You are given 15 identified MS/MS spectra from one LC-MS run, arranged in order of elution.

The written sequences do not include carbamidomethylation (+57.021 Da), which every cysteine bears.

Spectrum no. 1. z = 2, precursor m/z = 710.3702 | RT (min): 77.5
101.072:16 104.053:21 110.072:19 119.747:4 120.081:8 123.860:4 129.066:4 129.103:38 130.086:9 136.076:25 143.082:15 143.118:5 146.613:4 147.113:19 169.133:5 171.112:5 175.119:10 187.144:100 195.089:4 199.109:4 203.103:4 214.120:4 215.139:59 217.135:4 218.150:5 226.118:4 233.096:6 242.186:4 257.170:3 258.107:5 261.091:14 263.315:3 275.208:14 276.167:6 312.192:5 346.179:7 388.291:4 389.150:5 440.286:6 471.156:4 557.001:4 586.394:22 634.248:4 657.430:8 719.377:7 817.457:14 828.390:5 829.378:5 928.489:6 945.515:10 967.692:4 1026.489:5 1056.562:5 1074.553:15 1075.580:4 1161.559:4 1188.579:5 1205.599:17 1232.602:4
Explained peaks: y1 +K = 147.113; y2 +K = 275.208; y3 +I = 388.291; y5 +PT = 586.394; y6 +A = 657.430; y7 +C = 817.457; y8 +Q = 945.515; y9 +E = 1074.553; y10 +M = 1205.599; b2 +TL = 215.139; b3 +M = 346.179; y1-H2O = 129.103; y1-NH3 = 130.086; y8-NH3 = 928.489; y9-H2O = 1056.562; y10-NH3 = 1188.579; a2 = 187.144; internal PT-CO = 171.112; internal PT = 199.109; internal ME-CO = 233.096; internal IK = 242.186; internal EQ = 258.107; internal ME = 261.091; internal PTI = 312.192; internal MEQ = 389.150; internal PTIK = 440.286; imm. Q = 101.072; imm. M = 104.053
Proposed peptide: TLMEQCAPTIKK
Reliability: secure, 99%
PTMs: only the fixed ones
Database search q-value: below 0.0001

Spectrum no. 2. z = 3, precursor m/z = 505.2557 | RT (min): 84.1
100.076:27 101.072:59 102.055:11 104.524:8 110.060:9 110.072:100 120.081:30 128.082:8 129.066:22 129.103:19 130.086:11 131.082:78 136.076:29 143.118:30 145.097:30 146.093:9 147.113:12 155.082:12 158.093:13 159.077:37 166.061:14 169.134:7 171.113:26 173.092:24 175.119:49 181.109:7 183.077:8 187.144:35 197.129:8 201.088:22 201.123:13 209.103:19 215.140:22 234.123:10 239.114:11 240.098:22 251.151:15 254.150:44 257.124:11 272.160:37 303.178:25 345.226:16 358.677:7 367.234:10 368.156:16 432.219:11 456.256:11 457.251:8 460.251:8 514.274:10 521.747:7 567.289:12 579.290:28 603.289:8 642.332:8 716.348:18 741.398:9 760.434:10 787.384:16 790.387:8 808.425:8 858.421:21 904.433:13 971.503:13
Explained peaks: y1 +R = 175.119; y2 +Q = 303.178; y3 +E = 432.219; y4 +F = 579.290; y5 +H = 716.348; y5 2+ = 358.677; y6 +A = 787.384; y7 +A = 858.421; y8 +L = 971.503; b2 +SA = 159.077; y1-NH3 = 158.093; a2 = 131.082; imm. Q = 101.072; imm. E = 102.055; imm. H = 110.072; imm. F = 120.081
Proposed peptide: SAQQQLAAHFEQR
Reliability: secure, 99%
PTMs: none
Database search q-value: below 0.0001

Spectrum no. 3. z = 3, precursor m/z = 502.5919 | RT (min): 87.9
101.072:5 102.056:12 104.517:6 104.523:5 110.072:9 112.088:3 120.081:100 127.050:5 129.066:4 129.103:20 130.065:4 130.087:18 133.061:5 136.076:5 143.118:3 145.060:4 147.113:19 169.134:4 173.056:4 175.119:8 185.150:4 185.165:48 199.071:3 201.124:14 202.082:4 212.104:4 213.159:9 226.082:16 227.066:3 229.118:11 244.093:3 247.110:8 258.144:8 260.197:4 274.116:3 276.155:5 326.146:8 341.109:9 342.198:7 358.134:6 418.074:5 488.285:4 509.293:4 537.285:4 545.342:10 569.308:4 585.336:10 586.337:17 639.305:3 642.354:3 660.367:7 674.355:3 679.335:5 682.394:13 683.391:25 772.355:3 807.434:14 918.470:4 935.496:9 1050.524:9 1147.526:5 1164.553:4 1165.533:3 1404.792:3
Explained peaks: y1 +K = 147.113; y2 +E = 276.155; y4 +RI = 545.342; y5 +D = 660.367; y6 +F = 807.434; y7 +Q = 935.496; y8 +D = 1050.524; y9 +N = 1164.553; b2 +IV = 213.159; b3 +E = 342.198; y1-H2O = 129.103; y1-NH3 = 130.087; y2-H2O = 258.144; y5-H2O = 642.354; y7-NH3 = 918.470; y9-NH3 = 1147.526; a2 = 185.165; internal VE-CO = 201.124; internal EN-H2O = 226.082; internal VE = 229.118; internal EN = 244.093; internal NDQ = 358.134; imm. Q = 101.072; imm. E = 102.056; imm. R-NH3 = 112.088; imm. F = 120.081
Proposed peptide: IVENDQFDRIEK
Reliability: secure, 99%
PTMs: none
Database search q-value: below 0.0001

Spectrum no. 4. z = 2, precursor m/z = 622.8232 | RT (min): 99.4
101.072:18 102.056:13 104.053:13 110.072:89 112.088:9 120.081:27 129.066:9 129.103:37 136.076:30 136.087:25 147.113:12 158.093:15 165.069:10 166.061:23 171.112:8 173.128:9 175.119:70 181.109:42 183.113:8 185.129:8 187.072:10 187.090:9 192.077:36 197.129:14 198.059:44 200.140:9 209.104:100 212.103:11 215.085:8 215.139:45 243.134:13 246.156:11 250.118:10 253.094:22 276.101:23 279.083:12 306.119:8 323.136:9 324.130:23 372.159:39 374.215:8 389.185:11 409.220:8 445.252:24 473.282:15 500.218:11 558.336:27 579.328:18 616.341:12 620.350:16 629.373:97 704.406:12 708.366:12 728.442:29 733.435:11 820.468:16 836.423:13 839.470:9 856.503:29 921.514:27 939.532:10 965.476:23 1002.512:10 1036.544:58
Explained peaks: y1 +R = 175.119; y2 +A = 246.156; y5 +GAV = 473.282; y6 +F = 620.350; y7 +L = 733.435; y8 +S = 820.468; y9 +T = 921.514; y10 +D = 1036.544; b2 +AH = 209.104; b3 +D = 324.130; y1-NH3 = 158.093; b3-H2O = 306.119; a2 = 181.109; imm. H = 110.072; imm. R-NH3 = 112.088; imm. F = 120.081
Proposed peptide: AHDTSLFGAVAR
Reliability: secure, 99%
PTMs: none
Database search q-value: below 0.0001
Likely also present: EIM[Oxidation]QVALAQAR (2+), giving b2 = 243.134; y3 = 374.215; y4 = 445.252; y5 = 558.336; y6 = 629.373; y7 = 728.442; y8 = 856.503

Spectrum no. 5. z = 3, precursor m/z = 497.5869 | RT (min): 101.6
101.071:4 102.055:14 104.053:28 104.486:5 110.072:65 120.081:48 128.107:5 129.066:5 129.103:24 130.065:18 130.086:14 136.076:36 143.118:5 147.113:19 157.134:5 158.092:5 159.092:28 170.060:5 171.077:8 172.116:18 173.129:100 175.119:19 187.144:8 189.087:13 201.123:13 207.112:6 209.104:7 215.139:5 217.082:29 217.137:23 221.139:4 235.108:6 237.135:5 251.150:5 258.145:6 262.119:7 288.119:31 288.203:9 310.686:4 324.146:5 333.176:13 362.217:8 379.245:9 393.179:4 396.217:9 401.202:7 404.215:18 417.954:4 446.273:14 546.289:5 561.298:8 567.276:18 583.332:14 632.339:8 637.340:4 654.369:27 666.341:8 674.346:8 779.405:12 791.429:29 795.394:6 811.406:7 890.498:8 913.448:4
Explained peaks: y1 +K = 147.113; y3 +GE = 333.176; y4 +A = 404.215; y5 +Y = 567.276; y6 +V = 666.341; y7 +E = 795.394; b3 +KIH = 379.245; y1-H2O = 129.103; y1-NH3 = 130.086; y2-H2O = 258.145; b3-NH3 = 362.217; imm. E = 102.055; imm. M = 104.053; imm. H = 110.072; imm. Y = 136.076; imm. W = 159.092
Proposed peptide: KIHWMEVYAGEK
Reliability: secure, 99%
PTMs: none
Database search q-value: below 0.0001
Likely also present: SLSEALVHAGIHTR (3+), giving y1 = 175.119; b2 = 201.123; y5 = 583.332; y6 = 654.369; y7 = 791.429; y8 = 890.498

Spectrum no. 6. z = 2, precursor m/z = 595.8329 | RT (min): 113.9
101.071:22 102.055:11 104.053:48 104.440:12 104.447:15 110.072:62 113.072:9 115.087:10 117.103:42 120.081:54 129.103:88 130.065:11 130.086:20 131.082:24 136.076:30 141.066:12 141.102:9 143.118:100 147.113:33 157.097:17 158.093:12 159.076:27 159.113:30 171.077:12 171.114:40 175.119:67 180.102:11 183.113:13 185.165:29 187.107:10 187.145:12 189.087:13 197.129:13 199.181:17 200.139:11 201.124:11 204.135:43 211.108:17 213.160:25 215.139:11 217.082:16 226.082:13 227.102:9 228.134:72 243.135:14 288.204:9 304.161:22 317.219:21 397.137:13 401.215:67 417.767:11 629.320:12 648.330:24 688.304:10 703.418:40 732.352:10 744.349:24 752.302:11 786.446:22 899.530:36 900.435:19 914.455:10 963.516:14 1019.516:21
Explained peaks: y1 +R = 175.119; y2 +L = 288.204; y7 = 703.418; b2 +VQ = 228.134; y1-NH3 = 158.093; y8-CH4SO = 786.446; y9-CH4SO = 899.530; b2-NH3 = 211.108; a2 = 200.139; imm. Q = 101.071; imm. M = 104.053
Proposed peptide: VQLM[Oxidation]GSGTILR
Reliability: probable, 90%
PTMs: oxidation on M4
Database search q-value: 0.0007

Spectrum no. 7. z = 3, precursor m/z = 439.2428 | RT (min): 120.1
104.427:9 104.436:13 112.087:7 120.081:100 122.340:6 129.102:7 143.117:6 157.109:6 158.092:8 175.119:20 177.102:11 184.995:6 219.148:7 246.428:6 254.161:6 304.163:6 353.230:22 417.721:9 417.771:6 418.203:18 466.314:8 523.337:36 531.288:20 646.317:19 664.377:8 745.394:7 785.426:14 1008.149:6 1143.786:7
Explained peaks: y1 +R = 175.119; y2 +E = 304.163; y3 +N = 418.203; y4 +I = 531.288; y5 +D = 646.317; b2 +RP = 254.161; b3 +V = 353.230; b4 +I = 466.314; b5 +G = 523.337; b7 +FD = 785.426; y1-H2O = 157.109; y1-NH3 = 158.092; imm. R-NH3 = 112.087; imm. F = 120.081
Proposed peptide: RPVIGFDINER
Reliability: secure, 99%
PTMs: none
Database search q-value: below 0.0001

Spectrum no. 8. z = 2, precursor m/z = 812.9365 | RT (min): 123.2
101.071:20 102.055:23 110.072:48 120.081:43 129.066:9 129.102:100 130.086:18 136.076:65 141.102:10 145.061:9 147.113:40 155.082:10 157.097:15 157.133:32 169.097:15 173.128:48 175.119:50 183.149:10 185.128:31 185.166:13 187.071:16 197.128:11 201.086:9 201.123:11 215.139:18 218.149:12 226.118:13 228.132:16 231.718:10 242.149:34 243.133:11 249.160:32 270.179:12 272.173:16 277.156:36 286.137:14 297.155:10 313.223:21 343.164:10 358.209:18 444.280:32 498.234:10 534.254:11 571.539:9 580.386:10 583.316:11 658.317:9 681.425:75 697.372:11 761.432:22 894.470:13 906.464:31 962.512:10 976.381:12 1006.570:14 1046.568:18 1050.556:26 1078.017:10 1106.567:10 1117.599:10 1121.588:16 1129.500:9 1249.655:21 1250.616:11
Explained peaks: y1 +R = 175.119; y9 = 1050.556; y10 +A = 1121.588; y11 +Q = 1249.655; b2 +IY = 277.156; b8 = 894.470; b3-H2O = 358.209; a2 = 249.160; internal AGV = 228.132; imm. Q = 101.071; imm. E = 102.055; imm. Y = 136.076
Proposed peptide: IYVQAGVYEEVAKR
Reliability: probable, 90%
PTMs: none
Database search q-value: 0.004

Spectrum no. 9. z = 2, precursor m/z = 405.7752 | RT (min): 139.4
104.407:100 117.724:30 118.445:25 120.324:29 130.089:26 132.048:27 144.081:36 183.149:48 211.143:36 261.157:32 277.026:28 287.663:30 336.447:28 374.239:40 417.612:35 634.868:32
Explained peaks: y3 +GGK = 261.157; y4 +I = 374.239; b2 +LP = 211.143; a2 = 183.149
Proposed peptide: LPLLIGGK
Reliability: probable, 90%
PTMs: none
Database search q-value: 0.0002

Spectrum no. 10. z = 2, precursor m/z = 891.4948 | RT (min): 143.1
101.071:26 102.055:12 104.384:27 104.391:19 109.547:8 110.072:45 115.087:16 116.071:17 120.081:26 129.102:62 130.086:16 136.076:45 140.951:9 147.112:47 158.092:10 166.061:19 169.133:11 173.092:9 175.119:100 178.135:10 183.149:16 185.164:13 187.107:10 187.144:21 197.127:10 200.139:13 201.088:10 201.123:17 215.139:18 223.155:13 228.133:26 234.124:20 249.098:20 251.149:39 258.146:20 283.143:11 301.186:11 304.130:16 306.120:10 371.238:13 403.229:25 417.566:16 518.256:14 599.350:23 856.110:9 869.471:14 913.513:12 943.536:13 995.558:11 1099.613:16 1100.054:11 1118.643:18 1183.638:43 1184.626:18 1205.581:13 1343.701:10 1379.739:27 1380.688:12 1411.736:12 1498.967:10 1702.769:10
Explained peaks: y1 +R = 175.119; y3 +VE = 403.229; y4 +D = 518.256; y10 = 1183.638; y12 +VE = 1411.736; b2 +TL = 215.139; b3 +R = 371.238; b5 +VE = 599.350; b12 = 1379.739; y1-NH3 = 158.092; b2-H2O = 197.127; b10-NH3 = 1118.643; a2 = 187.144; imm. Q = 101.071; imm. E = 102.055
Proposed peptide: TLRVEPLVVQEDVER
Reliability: probable, 90%
PTMs: none
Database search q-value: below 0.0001

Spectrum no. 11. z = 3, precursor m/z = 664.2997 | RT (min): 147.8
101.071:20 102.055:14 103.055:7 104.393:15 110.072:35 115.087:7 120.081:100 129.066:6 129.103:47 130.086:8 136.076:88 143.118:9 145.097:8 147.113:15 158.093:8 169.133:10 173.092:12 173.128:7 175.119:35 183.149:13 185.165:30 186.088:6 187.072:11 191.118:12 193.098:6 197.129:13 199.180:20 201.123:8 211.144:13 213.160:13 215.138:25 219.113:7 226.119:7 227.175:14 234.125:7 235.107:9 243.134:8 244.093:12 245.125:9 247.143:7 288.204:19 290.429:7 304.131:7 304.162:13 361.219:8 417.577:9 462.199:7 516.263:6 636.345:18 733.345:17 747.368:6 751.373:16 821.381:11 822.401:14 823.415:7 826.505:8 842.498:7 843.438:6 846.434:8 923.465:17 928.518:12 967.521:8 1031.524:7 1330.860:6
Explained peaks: y1 +R = 175.119; y3 +VS = 361.219; y5 +FQ = 636.345; y6 +D = 751.373; y7 +A = 822.401; y8 +T = 923.465; b2 +FA = 219.113; b4 +NE = 462.199; y1-NH3 = 158.093; y2-NH3 = 245.125; a2 = 191.118; internal GEG = 244.093; imm. Q = 101.071; imm. E = 102.055; imm. F = 120.081; imm. Y = 136.076
Proposed peptide: FANEEAGEGYTADFQVSR
Reliability: probable, 90%
PTMs: none
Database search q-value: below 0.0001

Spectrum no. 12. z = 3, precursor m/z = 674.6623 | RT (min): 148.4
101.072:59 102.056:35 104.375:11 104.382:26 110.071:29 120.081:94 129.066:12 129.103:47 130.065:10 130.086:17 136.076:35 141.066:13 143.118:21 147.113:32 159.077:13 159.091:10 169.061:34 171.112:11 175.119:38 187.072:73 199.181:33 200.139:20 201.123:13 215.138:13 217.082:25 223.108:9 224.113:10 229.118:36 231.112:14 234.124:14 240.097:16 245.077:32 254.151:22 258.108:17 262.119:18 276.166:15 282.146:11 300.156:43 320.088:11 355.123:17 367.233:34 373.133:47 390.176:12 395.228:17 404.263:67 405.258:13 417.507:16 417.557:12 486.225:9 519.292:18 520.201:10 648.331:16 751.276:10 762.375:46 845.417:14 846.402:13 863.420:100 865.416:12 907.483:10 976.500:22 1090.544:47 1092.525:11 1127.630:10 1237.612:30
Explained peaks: y1 +K = 147.113; y3 +TR = 404.263; y4 +D = 519.292; y5 +E = 648.331; y6 +N = 762.375; y7 +T = 863.420; y8 +I = 976.500; y9 +N = 1090.544; y10 +F = 1237.612; b2 +EG = 187.072; b3 +L = 300.156; y1-H2O = 129.103; y1-NH3 = 130.086; y7-H2O = 845.417; y7-NH3 = 846.402; b2-H2O = 169.061; b3-H2O = 282.146; b4-H2O = 395.228; a1 = 102.056; a2 = 159.077; internal GL-CO = 143.118; internal GL = 171.112; internal ID-CO = 201.123; internal IT = 215.138; internal DT = 217.082; internal ID = 229.118; internal FN-CO = 234.124; internal EQ-H2O = 240.097; internal DE = 245.077; internal EQ = 258.108; internal FN = 262.119; internal DEQ-H2O = 355.123; internal DEQ = 373.133; internal QFN = 390.176; internal DEQF = 520.201; imm. Q = 101.072; imm. F = 120.081
Proposed peptide: EGLIDEQFNITNEDTRK
Reliability: secure, 99%
PTMs: none
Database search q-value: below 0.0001

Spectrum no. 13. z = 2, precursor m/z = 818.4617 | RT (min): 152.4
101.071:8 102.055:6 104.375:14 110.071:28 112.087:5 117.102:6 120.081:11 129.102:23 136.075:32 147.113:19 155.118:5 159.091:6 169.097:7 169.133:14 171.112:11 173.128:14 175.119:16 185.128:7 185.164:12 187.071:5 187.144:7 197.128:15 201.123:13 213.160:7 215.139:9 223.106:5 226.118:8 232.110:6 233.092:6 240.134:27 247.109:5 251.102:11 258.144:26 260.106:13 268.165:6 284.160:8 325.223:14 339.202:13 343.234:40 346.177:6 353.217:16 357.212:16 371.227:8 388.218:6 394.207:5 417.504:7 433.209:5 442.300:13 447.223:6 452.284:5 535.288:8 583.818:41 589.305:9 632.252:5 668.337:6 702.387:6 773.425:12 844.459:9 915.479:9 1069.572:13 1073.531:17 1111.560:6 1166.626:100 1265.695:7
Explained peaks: y1 +R = 175.119; y5 = 589.305; y6 +L = 702.387; y7 +A = 773.425; y8 +A = 844.459; y10 +PQ = 1069.572; y10 2+ = 535.288; y11 +P = 1166.626; y11 2+ = 583.818; y12 +V = 1265.695; b2 +LG = 171.112; b3 +S = 258.144; b4 +I = 371.227; b3-H2O = 240.134; b4-H2O = 353.217; b5-H2O = 452.284; a4 = 343.234; internal GSIV = 357.212; internal PPQA = 394.207; imm. Q = 101.071; imm. R-NH3 = 112.087
Proposed peptide: LGSIVPPQAALATNQR
Reliability: secure, 99%
PTMs: none
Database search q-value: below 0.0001

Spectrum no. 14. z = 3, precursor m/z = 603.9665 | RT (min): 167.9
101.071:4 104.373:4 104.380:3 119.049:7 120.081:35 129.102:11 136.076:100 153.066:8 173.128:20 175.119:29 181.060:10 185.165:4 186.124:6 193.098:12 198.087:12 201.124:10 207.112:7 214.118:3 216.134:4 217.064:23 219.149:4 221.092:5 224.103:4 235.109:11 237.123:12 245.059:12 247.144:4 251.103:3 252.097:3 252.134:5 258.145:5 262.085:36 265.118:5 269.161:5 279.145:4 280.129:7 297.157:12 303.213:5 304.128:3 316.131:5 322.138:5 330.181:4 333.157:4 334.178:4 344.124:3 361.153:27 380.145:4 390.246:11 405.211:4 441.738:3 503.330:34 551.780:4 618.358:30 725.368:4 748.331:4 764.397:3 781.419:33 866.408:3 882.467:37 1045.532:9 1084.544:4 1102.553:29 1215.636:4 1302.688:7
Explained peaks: y1 +R = 175.119; y2 +K = 303.213; y3 +S = 390.246; y4 +L = 503.330; y5 +D = 618.358; y6 +Y = 781.419; y7 +T = 882.467; y7 2+ = 441.738; y8 +Y = 1045.532; y9 +G = 1102.553; y9 2+ = 551.780; y10 +L = 1215.636; y12 2+ +FS = 725.368; b2 +M[Oxidation]N = 262.085; b3 +V = 361.153; y6-NH3 = 764.397; y9-H2O = 1084.544; b2-CH4SO = 198.087; b2-NH3 = 245.059; b3-CH4SO = 297.157; b3-NH3 = 344.124; b7-NH3 = 748.331; a3 = 333.157; internal SL-CO = 173.128; internal NV-CO = 186.124; internal GY-CO = 193.098; internal SL = 201.124; internal FS-CO = 207.112; internal NV = 214.118; internal SK = 216.134; internal VF-CO = 219.149; internal GY = 221.092; internal FS = 235.109; internal YT-CO = 237.123; internal VF = 247.144; internal SLG = 258.145; internal YT = 265.118; internal GYT-H2O = 304.128; internal GYT = 322.138; internal VFS = 334.178; internal TYD = 380.145; internal FSLG = 405.211; imm. F = 120.081; imm. Y = 136.076
Proposed peptide: M[Oxidation]NVFSLGYTYDLSKR
Reliability: secure, 99%
PTMs: oxidation on M1
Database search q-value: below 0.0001

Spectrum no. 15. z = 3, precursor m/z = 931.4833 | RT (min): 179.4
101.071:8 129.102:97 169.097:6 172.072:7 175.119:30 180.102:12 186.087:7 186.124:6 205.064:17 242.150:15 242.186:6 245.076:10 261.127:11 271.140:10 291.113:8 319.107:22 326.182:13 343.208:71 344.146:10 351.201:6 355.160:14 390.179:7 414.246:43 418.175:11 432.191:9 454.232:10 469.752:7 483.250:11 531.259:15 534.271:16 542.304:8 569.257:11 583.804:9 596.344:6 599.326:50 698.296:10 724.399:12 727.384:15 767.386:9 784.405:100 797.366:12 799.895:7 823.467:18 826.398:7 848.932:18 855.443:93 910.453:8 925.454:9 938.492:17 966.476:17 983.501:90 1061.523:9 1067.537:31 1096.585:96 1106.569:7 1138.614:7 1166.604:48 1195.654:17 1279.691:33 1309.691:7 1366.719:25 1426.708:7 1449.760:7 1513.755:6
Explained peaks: y1 +R = 175.119; y3 +PA = 343.208; y4 +A = 414.246; y5 +Q = 542.304; y6 +G = 599.326; y7 +Q = 727.384; y8 +G = 784.405; y9 +A = 855.443; y10 +Q = 983.501; y11 +L = 1096.585; y12 +V = 1195.654; y13 +N = 1309.691; y14 +G = 1366.719; y15 +M[Oxidation] = 1513.755; b3 +AGI = 242.150; b6 +KPE = 596.344; b7 +Q = 724.399; b8 +V = 823.467; b9 +D = 938.492; b9 2+ = 469.752; b10 +E = 1067.537; b10 2+ = 534.271; b11 +V = 1166.604; b11 2+ = 583.804; b12 +I = 1279.691; b16 2+ = 848.932; y3-NH3 = 326.182; y8-NH3 = 767.386; y10-NH3 = 966.476; y15-CH4SO = 1449.760; a2 = 101.071; a11 = 1138.614; internal AP = 169.097; internal GN = 172.072; internal GQ = 186.087; internal M[Oxidation]G = 205.064; internal IK = 242.186; internal DE = 245.076; internal IM[Oxidation] = 261.127; internal GNV = 271.140; internal M[Oxidation]GN = 319.107; internal VDE = 344.146; internal PEQ = 355.160; internal M[Oxidation]GNV = 418.175; internal IM[Oxidation]GN = 432.191; internal PEQV = 454.232; internal PEQVD = 569.257; internal PEQVDE = 698.296
Proposed peptide: AGIKPEQVDEVIM[Oxidation]GNVLQAGQGQAPAR
Reliability: secure, 99%
PTMs: oxidation on M13
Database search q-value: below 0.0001

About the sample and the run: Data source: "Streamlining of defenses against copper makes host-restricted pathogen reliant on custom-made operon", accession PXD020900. Organism: Bordetella bronchiseptica. Sample conditions: material: cells; medium: Stainer-Scholte medium. Proteins were subjected to digestion with trypsin. Spectra were acquired on Q Exactive.